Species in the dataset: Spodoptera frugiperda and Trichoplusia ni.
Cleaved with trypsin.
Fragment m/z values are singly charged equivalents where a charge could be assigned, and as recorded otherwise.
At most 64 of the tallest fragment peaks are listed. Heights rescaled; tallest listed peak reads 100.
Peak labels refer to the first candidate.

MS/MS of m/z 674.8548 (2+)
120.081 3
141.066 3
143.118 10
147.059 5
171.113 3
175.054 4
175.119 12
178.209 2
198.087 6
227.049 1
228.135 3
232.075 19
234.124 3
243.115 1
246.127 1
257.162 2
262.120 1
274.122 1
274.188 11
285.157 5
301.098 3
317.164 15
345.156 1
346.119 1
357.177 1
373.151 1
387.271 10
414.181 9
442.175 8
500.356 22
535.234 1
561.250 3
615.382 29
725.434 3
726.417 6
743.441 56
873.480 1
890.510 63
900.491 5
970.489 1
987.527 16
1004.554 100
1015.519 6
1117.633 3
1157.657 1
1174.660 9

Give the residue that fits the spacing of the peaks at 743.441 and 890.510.
A residue mass of 147.068, that of phenylalanine (F), matches the observed gap of 147.069.

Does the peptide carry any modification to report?
Modifications to report: none.

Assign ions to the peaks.
- y1 +R, 175.119
- y2 +V, 274.188
- y3 +I, 387.271
- y4 +L, 500.356
- y5 +D, 615.382
- y6 +Q, 743.441
- y7 +F, 890.510
- y8 +N, 1004.554
- y9 +L, 1117.633
- y10 +G, 1174.660
- b2 +AC, 175.054
- b3 +G, 232.075
- b4 +L, 345.156
- y2-NH3, 257.162
- y6-H2O, 725.434
- y6-NH3, 726.417
- y7-NH3, 873.480
- y8-NH3, 987.527
- b5-NH3, 442.175
- a2, 147.059
- a4, 317.164
- GL-CO internal, 143.118
- GL internal, 171.113
- LN internal, 228.135
- NF-CO internal, 234.124
- NF internal, 262.120
- CGL internal, 274.122
- GLN internal, 285.157
- QDL internal, 357.177
- immonium F, 120.081

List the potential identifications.
ACGLNFQDLIVR
Estimated probability: 99%